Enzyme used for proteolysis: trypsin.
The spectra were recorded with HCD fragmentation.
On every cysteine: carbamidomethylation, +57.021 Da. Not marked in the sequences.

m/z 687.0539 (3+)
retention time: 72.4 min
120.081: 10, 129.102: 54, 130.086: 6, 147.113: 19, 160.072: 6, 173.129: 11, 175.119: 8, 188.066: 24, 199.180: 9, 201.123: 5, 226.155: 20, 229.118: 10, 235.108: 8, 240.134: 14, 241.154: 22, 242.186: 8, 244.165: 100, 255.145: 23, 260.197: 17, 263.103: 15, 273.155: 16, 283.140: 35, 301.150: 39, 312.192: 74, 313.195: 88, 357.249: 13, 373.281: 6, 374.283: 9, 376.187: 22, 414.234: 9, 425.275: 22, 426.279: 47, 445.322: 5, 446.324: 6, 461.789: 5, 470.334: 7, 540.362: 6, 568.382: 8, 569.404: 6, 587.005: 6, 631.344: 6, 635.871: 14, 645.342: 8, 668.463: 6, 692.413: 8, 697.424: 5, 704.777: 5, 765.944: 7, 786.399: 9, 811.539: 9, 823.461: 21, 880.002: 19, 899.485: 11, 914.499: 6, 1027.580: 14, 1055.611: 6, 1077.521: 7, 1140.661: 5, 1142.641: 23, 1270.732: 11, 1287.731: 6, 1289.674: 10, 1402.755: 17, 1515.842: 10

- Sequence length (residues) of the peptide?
  Length: 19 residues.

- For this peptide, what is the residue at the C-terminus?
  Lysine (K)

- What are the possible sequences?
  (carb)-GSLLDFLKSDEGGKVLLPK
Estimated confidence: 99%
Lower-ranked matches: -

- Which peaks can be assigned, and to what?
  y1 +K 147.113
y2 +P 244.165
y3 +L 357.249
y4 +L 470.334
y5 +V 569.404
y8 +GGK 811.539
y10 +DE 1055.611
y11 +S 1142.641
y12 +K 1270.732
y12++ 635.871
y13++ +L 692.413
y14++ +F 765.944
y15++ +D 823.461
y16++ +L 880.002
y16+++ 587.005
b2 +(carb)-GS 188.066
b3 +L 301.150
b4 +L 414.234
y1-H2O 129.102
y1-NH3 130.086
y2-H2O 226.155
y9-H2O++ 461.789
b3-H2O 283.140
b15-H2O++ 786.399
a2 160.072
a3 273.155
internal-SL-CO 173.129
internal-SL 201.123
internal-LD 229.118
internal-DF-CO 235.108
internal-LK 242.186
internal-DF 263.103
internal-LDF 376.187
imm. F 120.081